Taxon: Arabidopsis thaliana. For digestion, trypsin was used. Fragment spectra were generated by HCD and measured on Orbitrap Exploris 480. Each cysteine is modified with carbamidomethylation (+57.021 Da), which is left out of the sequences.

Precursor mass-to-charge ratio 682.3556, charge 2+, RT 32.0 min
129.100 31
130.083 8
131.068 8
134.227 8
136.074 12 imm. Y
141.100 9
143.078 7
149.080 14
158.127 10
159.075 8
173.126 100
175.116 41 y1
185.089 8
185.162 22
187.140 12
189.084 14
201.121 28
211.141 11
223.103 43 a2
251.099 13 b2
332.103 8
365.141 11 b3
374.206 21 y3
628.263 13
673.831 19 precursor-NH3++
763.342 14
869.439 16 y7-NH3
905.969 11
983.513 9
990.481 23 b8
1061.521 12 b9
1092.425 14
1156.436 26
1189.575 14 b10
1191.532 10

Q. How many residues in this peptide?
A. Its length is 11 residues.

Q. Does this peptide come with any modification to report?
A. Modifications to report: none.

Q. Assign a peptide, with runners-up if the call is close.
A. SYNLNRLEAQR
Probability: 0.99
Other possibilities: -